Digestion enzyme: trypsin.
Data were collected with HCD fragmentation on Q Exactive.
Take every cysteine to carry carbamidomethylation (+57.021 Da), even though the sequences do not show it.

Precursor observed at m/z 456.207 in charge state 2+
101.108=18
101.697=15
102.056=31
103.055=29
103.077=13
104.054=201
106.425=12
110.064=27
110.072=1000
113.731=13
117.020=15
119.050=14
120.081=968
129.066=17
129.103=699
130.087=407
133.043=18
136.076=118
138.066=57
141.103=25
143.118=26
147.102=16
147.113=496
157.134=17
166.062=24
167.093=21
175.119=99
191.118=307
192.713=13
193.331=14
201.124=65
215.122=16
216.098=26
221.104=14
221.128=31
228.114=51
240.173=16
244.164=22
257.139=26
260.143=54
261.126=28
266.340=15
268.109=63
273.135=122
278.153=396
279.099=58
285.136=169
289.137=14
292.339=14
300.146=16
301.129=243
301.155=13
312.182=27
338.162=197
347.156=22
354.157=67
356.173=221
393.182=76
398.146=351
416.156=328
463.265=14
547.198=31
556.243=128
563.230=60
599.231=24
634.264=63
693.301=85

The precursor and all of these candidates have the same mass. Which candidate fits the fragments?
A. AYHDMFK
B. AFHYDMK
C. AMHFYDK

The answer is B, AFHYDMK. Counting the matched b and y ions gives 1 for A, 8 for B and 1 for C.

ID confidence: secure, 98%
Marked peaks:
101.108,imm K
104.054,imm M
110.072,imm H
120.081,imm F
129.103,y1-H2O+
130.087,y1-NH3+
136.076,imm Y
147.113,y1+
191.118,a2+
257.139,internal FH-CO
260.143,y2-H2O+
261.126,y2-NH3+
273.135,internal HY-CO
278.153,y2+
279.099,internal YD
285.136,internal FH
301.129,internal HY
338.162,b3-H2O+
347.156,y5++
356.173,b3+
393.182,y3+
416.156,internal HYD
547.198,internal HYDM
556.243,y4+
563.230,internal FHYD
634.264,b5+
693.301,y5+